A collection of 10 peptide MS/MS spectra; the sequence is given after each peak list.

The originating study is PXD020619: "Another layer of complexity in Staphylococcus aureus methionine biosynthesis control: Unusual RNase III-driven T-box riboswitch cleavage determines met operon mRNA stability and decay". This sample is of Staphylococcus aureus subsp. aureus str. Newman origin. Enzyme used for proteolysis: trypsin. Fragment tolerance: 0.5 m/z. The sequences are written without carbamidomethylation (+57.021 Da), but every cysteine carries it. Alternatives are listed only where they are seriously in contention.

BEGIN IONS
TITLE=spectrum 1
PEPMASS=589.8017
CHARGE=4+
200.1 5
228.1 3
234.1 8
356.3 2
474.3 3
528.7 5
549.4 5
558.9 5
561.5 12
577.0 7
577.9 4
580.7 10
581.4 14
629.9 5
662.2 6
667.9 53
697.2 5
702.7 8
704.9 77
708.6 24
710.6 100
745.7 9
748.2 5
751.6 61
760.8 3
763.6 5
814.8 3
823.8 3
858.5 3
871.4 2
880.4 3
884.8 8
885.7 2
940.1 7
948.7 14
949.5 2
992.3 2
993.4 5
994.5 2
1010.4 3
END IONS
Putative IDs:
#1 NLQNQIDNLKQQEQNKADSK, good
Modified residues: none
Mass error: -0.1 ppm
Intensity explained: 41%
Precursor neutral mass: 2355.178 Da
Fragment ions: 200.1: a2, 228.1: b2, 234.1: y2, 662.2: y6, 667.9: y17^3+, 708.6: y12^2+ or b18^3+, 710.6: y18^3+ or b12-H2O^2+, 940.1: b8

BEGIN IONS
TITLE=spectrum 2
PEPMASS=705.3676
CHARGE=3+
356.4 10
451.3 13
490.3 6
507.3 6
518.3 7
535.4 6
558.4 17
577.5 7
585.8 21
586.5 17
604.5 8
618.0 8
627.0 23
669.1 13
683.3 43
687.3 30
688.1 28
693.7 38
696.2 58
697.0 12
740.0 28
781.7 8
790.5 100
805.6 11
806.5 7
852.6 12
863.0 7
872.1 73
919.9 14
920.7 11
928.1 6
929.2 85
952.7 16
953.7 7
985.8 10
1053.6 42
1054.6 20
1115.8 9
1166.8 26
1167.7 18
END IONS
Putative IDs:
#1 SGLNYTILHPEALTNAAGSGK, firm
Modified residues: none
Mass error: +0.3 ppm
Intensity explained: 51%
Precursor neutral mass: 2113.081 Da
Fragment ions: 490.3: y6, 507.3: a5, 518.3: b5-NH3, 535.4: b5, 558.4: y12^2+, 618.0: y13-H2O^2+, 627.0: y13^2+, 683.3: y14^2+, 687.3: y8-H2O, 740.0: y15^2+, 790.5: y16^2+, 863.0: y17-H2O^2+, 872.1: y17^2+, 929.2: y18^2+, 985.8: y19^2+

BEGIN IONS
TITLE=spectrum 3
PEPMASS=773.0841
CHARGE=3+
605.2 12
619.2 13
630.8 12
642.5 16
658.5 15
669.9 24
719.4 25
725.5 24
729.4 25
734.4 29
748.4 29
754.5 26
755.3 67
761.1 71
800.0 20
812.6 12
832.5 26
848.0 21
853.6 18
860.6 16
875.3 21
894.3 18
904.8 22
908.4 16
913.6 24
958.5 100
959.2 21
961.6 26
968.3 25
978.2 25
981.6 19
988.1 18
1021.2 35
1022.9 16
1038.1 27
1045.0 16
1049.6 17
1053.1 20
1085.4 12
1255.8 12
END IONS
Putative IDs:
#1 ELIEILDKSTLTEINIEDTK, firm
Modified residues: none
Mass error: -0.3 ppm
Intensity explained: 26%
Precursor neutral mass: 2316.230 Da
Fragment ions: 605.2: y5, 719.4: y6, 800.0: b14^2+, 832.5: y7, 860.6: y15^2+, 904.8: b16-H2O^2+, 913.6: b16^2+, 961.6: y8, 978.2: b17^2+, 981.6: y17^2+, 1038.1: y18^2+, 1255.8: b11

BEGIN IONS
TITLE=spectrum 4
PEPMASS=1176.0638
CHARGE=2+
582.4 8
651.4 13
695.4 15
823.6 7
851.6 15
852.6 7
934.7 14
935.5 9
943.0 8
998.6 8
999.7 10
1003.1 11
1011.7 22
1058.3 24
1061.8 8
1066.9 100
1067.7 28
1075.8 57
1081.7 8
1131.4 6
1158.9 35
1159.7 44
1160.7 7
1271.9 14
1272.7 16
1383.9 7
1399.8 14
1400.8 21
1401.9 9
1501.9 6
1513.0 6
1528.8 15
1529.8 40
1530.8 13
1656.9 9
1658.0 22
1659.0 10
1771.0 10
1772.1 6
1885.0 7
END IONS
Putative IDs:
#1 SDQHNLKEQLCFSLYNAQR, firm
Modified residues: only the fixed ones
Mass error: +0.3 ppm
Intensity explained: 25%
Precursor neutral mass: 2350.113 Da
Fragment ions: 582.4: b5, 651.4: y5, 695.4: b6, 823.6: b7, 851.6: y7, 852.6: y7 isotope, 934.7: b8-H2O, 998.6: y8, 1158.9: y9, 1271.9: y10, 1399.8: y11, 1528.8: y12, 1656.9: y13

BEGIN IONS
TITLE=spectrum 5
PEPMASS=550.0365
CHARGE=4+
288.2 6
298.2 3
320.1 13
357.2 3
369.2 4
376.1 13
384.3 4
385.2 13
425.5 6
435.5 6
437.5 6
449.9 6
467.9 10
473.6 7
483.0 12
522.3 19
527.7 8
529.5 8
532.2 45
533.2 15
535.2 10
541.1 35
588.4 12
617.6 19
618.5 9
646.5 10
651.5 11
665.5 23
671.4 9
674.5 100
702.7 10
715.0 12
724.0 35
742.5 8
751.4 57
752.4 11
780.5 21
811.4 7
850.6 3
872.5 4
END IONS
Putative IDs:
#1 EKALSNNHIPENVYDNLVK, good
Modified residues: none
Mass error: -0.3 ppm
Intensity explained: 48%
Precursor neutral mass: 2196.117 Da
Fragment ions: 483.0: y8^2+ or b13^3+, 588.4: y5, 617.6: b11^2+, 651.5: b17^3+, 665.5: b12-H2O^2+, 674.5: b12^2+, 715.0: b13-H2O^2+, 724.0: b13^2+, 751.4: y6, 752.4: y6 isotope, 850.6: y7

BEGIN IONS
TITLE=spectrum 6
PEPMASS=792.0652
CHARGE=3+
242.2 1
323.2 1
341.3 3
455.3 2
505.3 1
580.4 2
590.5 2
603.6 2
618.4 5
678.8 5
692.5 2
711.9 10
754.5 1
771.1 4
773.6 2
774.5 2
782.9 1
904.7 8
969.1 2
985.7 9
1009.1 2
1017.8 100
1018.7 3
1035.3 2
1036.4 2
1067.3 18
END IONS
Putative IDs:
#1 LKVPEPVNQNIYEM[+15.9949]NREER, good
Modified residues: oxidation on M14
Mass error: -0.4 ppm
Intensity explained: 75%
Precursor neutral mass: 2373.174 Da
Fragment ions: 242.2: b2, 341.3: b3, 678.8: y16^3+, 711.9: y17^3+, 904.7: y14^2+, 1017.8: y16^2+, 1067.3: y17^2+

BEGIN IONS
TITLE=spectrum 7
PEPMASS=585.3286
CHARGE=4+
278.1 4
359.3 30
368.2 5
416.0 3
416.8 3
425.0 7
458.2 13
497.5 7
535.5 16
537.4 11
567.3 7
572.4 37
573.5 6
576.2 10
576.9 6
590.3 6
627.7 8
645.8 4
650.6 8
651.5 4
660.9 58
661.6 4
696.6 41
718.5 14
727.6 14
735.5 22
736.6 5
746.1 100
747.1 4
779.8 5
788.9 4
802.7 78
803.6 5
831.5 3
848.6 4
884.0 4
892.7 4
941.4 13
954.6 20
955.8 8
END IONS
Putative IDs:
#1 HFEAIADAVKLPVVLYNVPSR, good
Modified residues: none
Mass error: +0.3 ppm
Intensity explained: 82%
Precursor neutral mass: 2337.285 Da
Fragment ions: 359.3: y3, 368.2: y6^2+, 425.0: y7^2+, 458.2: y4, 535.5: b15^3+, 572.4: y5, 573.5: y5 isotope, 627.7: b17^3+, 660.9: b18^3+, 696.6: b13^2+, 718.5: y6-NH3, 735.5: y6, 736.6: y6 isotope, 746.1: b14^2+, 802.7: b15^2+, 831.5: y7-NH3, 848.6: y7, 884.0: b16^2+, 941.4: b17^2+, 954.6: b9, 955.8: b9 isotope

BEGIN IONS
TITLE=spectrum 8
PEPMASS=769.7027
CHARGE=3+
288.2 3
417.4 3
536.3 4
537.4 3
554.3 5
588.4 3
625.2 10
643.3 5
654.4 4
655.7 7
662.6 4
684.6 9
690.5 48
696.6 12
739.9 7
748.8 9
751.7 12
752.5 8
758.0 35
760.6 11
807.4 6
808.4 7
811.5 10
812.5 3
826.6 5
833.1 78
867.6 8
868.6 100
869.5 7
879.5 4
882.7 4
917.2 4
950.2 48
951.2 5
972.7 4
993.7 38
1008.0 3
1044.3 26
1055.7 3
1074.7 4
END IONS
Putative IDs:
#1 GYTSYAPQYEGHAAPPDEILK, good
Modified residues: none
Mass error: +0.3 ppm
Intensity explained: 62%
Precursor neutral mass: 2306.086 Da
Fragment ions: 554.3: b5-H2O, 625.2: b6-H2O, 643.3: b6, 696.6: y19^3+ or y6-H2O, 739.9: b14-H2O^2+, 748.8: b14^2+, 811.5: y7, 812.5: y7 isotope, 833.1: y15^2+, 868.6: y16^2+, 882.7: y8, 950.2: y17^2+, 993.7: y18^2+, 1044.3: y19^2+

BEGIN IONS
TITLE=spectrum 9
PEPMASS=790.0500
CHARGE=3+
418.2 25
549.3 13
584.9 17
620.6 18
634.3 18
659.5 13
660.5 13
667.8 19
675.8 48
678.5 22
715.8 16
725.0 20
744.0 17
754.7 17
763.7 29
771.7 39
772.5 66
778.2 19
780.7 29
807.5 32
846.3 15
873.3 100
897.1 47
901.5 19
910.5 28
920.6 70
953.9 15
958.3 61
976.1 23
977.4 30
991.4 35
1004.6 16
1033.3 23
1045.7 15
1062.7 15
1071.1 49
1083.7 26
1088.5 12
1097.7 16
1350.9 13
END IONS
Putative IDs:
#1 NIPTSKEETVSVYLEEMDQR, good
Modified residues: none
Mass error: +0.7 ppm
Intensity explained: 36%
Precursor neutral mass: 2367.128 Da
Fragment ions: 549.3: y4, 584.9: b11-H2O^2+, 678.5: y5, 725.0: b13^2+, 772.5: b14-H2O^2+, 807.5: y6, 846.3: b15^2+, 910.5: b16^2+, 920.6: y7, 976.1: b17^2+, 1071.1: y18^2+, 1083.7: y8, 1097.7: b19^2+

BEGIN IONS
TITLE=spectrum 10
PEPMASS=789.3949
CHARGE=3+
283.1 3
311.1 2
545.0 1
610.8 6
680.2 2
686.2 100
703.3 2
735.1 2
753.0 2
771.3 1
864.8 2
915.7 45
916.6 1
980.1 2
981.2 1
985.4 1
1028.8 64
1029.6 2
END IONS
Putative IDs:
#1 YFPEPDIVPLYIDDAWKER, good
Modified residues: none
Mass error: -0.1 ppm
Intensity explained: 94%
Precursor neutral mass: 2365.163 Da
Fragment ions: 283.1: a2, 311.1: b2, 610.8: y15^3+, 686.2: y17^3+, 735.1: y18^3+, 915.7: y15^2+, 980.1: y16^2+, 1028.8: y17^2+